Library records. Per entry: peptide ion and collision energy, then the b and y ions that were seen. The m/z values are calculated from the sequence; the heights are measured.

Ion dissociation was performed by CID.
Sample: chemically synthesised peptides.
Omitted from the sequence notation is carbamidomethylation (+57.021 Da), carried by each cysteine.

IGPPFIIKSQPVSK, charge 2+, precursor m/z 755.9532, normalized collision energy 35
[234.145, 2] <y_2>
[268.166, 1] <b_3>
[333.213, 1] <y_3>
[365.218, 1] <b_4>
[387.229, 1] <y_7 2+>
[430.266, 8] <y_4>
[477.295, 1] <b_9 2+>
[500.314, 1] <y_9 2+>
[512.287, 5] <b_5>
[541.324, 2] <b_10 2+>
[558.325, 1] <y_5>
[573.848, 1] <y_10 2+>
[622.374, 4] <y_11 2+>
[625.371, 9] <b_6>
[639.384, 1] <b_12 2+>
[645.357, 9] <y_6>
[670.900, 100] <y_12 2+>
[682.900, 1] <b_13 2+>
[699.411, 26] <y_13 2+>
[738.455, 12] <b_7>
[773.452, 9] <y_7>
[866.550, 2] <b_8>
[886.536, 11] <y_8>
[953.582, 1] <b_9>
[999.620, 4] <y_9>
[1081.641, 9] <b_10>
[1146.688, 3] <y_10>
[1178.693, 1] <b_11>
[1243.741, 10] <y_11>
[1277.762, 5] <b_12>
[1340.794, 1] <y_12>
[1364.794, 1] <b_13>
[1397.815, 1] <y_13>

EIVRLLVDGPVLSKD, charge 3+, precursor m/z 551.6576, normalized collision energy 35
[231.632, 2] <y_4 2+>
[243.134, 3] <b_2>
[262.140, 35] <y_2>
[281.166, 1] <y_5 2+>
[306.197, 2] <b_5 2+>
[329.692, 63] <y_6 2+>
[342.202, 2] <b_3>
[349.172, 77] <y_3>
[358.203, 30] <y_7 2+>
[362.739, 13] <b_6 2+>
[412.274, 15] <b_7 2+>
[415.716, 38] <y_8 2+>
[462.256, 60] <y_4>
[465.251, 48] <y_9 2+>
[469.787, 8] <b_8 2+>
[498.298, 18] <b_9 2+>
[498.303, 18] <b_4>
[521.793, 5] <y_10 2+>
[561.324, 11] <y_5>
[578.335, 12] <y_11 2+>
[596.358, 20] <b_11 2+>
[611.388, 3] <b_5>
[652.900, 13] <b_12 2+>
[656.385, 10] <y_12 2+>
[658.377, 74] <y_6>
[696.417, 38] <b_13 2+>
[715.398, 48] <y_7>
[724.472, 14] <b_6>
[760.464, 33] <b_14 2+>
[762.461, 1] <y_14 2+>
[823.540, 13] <b_7>
[830.425, 100] <y_8>
[929.494, 50] <y_9>
[938.567, 5] <b_8>
[995.588, 7] <b_9>
[1042.578, 1] <y_10>
[1092.641, 1] <b_10>
[1155.662, 8] <y_11>
[1191.710, 1] <b_11>
[1304.794, 1] <b_12>
[1391.826, 1] <b_13>

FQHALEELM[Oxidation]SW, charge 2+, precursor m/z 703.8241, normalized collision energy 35
[205.097, 7] <y_1>
[276.134, 3] <b_2>
[292.129, 57] <y_2>
[299.161, 1] <b_5 2+>
[413.193, 7] <b_3>
[428.203, 1] <b_7 2+>
[439.165, 27] <y_3>
[484.230, 8] <b_4>
[552.249, 22] <y_4>
[558.263, 14] <b_9 2+>
[566.261, 3] <y_9 2+>
[597.314, 31] <b_5>
[601.779, 67] <b_10 2+>
[630.290, 1] <y_10 2+>
[681.291, 34] <y_5>
[726.357, 37] <b_6>
[810.334, 13] <y_6>
[855.400, 43] <b_7>
[923.418, 4] <y_7>
[968.484, 58] <b_8>
[994.455, 4] <y_8>
[1115.519, 100] <b_9>
[1131.514, 5] <y_9>
[1202.551, 28] <b_10>

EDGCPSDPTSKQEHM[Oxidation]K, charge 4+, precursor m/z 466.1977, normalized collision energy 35
[144.407, 1] <y_3 3+>
[147.113, 1] <y_1>
[216.107, 2] <y_3 2+>
[230.108, 4] <y_5 3+>
[245.077, 3] <b_2>
[280.628, 2] <y_4 2+>
[294.148, 9] <y_2>
[301.817, 7] <y_7 3+>
[302.098, 7] <b_3>
[335.499, 9] <y_8 3+>
[344.658, 2] <y_5 2+>
[367.850, 81] <y_9 3+>
[406.192, 12] <y_10 3+>
[431.207, 9] <y_3>
[435.203, 21] <y_11 3+>
[452.221, 18] <y_7 2+>
[462.129, 1] <b_4>
[467.554, 2] <y_12 3+>
[502.745, 7] <y_8 2+>
[520.898, 19] <y_13 3+>
[523.548, 2] <b_14 3+>
[539.905, 27] <y_14 3+>
[551.271, 100] <y_9 2+>
[560.250, 10] <y_4>
[572.559, 5] <b_15 3+>
[587.738, 4] <b_11 2+>
[608.785, 41] <y_10 2+>
[646.214, 4] <b_6>
[652.301, 27] <y_11 2+>
[688.308, 6] <y_5>
[761.241, 5] <b_7>
[809.353, 1] <y_14 2+>
[816.403, 1] <y_6>
[858.293, 1] <b_8>
[858.335, 1] <b_15 2+>
[903.435, 3] <y_7>
[1004.483, 1] <y_8>
[1046.373, 1] <b_10>
[1174.468, 1] <b_11>

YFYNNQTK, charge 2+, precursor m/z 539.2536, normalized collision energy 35
[248.160, 2] <y_2>
[311.139, 24] <b_2>
[376.219, 1] <y_3>
[384.188, 3] <y_6 2+>
[457.722, 3] <y_7 2+>
[474.202, 4] <b_3>
[490.262, 5] <y_4>
[588.245, 2] <b_4>
[604.305, 15] <y_5>
[702.288, 1] <b_5>
[767.368, 100] <y_6>
[830.347, 1] <b_6>
[914.437, 9] <y_7>
[931.394, 1] <b_7>

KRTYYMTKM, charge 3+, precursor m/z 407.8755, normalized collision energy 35
[139.580, 1] <y_2 2+>
[143.105, 1] <b_2 2+>
[150.058, 31] <y_1>
[190.104, 1] <y_3 2+>
[193.629, 1] <b_3 2+>
[255.624, 15] <y_4 2+>
[275.161, 4] <b_4 2+>
[278.153, 11] <y_2>
[285.203, 2] <b_2>
[337.156, 19] <y_5 2+>
[356.692, 19] <b_5 2+>
[379.201, 61] <y_3>
[386.251, 37] <b_3>
[418.688, 1] <y_6 2+>
[422.213, 5] <b_6 2+>
[469.212, 2] <y_7 2+>
[472.737, 4] <b_7 2+>
[510.241, 100] <y_4>
[536.784, 54] <b_8 2+>
[547.262, 36] <y_8 2+>
[549.314, 7] <b_4>
[673.305, 21] <y_5>
[712.378, 4] <b_5>
[836.368, 1] <y_6>
[843.418, 6] <b_6>
[937.416, 1] <y_7>
[944.466, 6] <b_7>

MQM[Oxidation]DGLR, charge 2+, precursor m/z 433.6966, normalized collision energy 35
[175.119, 6] <y_1>
[260.106, 36] <b_2>
[288.203, 2] <y_2>
[304.147, 3] <y_5 2+>
[345.224, 14] <y_3>
[368.176, 23] <y_6 2+>
[407.142, 7] <b_3>
[460.251, 18] <y_4>
[522.169, 7] <b_4>
[579.190, 1] <b_5>
[607.287, 100] <y_5>
[692.274, 3] <b_6>
[735.345, 14] <y_6>